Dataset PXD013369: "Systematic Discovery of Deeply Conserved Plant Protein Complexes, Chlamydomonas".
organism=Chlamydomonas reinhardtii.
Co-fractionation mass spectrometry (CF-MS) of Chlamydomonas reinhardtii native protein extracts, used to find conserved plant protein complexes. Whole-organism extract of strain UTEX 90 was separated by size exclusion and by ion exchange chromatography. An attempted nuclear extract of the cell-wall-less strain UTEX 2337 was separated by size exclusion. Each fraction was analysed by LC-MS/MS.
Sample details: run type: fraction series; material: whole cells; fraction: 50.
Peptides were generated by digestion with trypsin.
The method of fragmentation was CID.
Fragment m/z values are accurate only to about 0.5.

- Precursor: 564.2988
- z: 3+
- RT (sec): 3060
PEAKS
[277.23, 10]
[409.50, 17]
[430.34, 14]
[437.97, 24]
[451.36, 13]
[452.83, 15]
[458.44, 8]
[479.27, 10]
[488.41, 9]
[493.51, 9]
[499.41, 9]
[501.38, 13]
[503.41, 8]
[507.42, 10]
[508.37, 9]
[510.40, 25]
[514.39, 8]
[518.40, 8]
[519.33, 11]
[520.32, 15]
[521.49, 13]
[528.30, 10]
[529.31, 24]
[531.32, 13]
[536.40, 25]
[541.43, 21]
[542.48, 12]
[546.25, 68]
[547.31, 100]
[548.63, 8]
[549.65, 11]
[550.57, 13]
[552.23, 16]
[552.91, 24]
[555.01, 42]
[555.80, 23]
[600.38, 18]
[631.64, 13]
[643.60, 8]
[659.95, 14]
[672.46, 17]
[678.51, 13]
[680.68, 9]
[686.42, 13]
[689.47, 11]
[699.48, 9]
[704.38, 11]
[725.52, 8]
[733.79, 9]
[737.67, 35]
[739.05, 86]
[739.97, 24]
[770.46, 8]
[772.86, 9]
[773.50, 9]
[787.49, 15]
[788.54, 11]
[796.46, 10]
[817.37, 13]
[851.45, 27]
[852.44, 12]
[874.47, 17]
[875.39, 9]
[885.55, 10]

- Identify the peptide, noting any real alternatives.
  #1 RPLFDGMSDIEVLAK (prob. 99%)

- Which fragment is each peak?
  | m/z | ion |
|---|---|
| 409.50 | b_7²⁺ |
| 430.34 | y_4 |
| 437.97 | y_8²⁺ |
| 452.83 | b_8²⁺ |
| 503.41 | y_9²⁺ |
| 510.40 | b_9²⁺ |
| 514.39 | b_4 |
| 631.64 | b_11²⁺ |
| 672.46 | y_6 |
| 686.42 | b_6 |
| 737.67 | b_13²⁺ |
| 772.86 | b_14²⁺ |
| 787.49 | y_7 |
| 817.37 | b_7 |
| 874.47 | y_8 |
| 875.39 | y_8+i |

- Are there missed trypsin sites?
  It has none.

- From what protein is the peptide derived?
  [RNA-polymerase]-subunit kinase (CHLRE_09g388000v5, A8IZJ9), residues 205 to 219.

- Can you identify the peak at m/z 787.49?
  Identity of m/z 787.49: y_7 - the last 7 residues (DIEVLAK), charge 1+.